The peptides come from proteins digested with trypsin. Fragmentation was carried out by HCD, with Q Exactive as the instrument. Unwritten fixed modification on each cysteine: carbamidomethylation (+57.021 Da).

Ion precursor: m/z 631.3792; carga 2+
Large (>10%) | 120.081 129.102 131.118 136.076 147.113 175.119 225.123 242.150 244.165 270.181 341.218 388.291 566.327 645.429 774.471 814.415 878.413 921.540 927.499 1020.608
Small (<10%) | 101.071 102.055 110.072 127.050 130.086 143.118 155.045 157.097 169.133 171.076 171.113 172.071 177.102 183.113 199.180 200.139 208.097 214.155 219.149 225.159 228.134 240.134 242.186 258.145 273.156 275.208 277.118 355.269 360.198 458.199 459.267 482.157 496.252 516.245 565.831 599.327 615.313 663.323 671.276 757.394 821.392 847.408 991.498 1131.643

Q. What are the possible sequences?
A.
1. IQVFEGTVLKK: 0.99

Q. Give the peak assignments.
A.
101.071 imm(Q)
102.055 imm(E)
120.081 imm(F)
129.102 y1-H2O
130.086 y1-NH3
147.113 y1
200.139 internal-QV-CO
214.155 a2
225.123 b2-NH3
228.134 internal-QV
240.134 internal-GTV-H2O
242.150 b2
242.186 internal-LK
258.145 internal-GTV
275.208 y2
277.118 internal-FE
341.218 b3
388.291 y3
565.831 y10-H2O 2+
566.327 y10-NH3 2+
645.429 y6
757.394 b7-H2O
774.471 y7
921.540 y8
1020.608 y9
1131.643 y10-NH3
Probably mixed in: VGILGGTGM(+15.99)VGQR, 2+, precursor 630.84. Ions: b2 157.097, y1 175.119, b3 270.181, y3 360.198, y4 459.267, y6 663.323, y8 821.392, y9 878.413, y10 991.498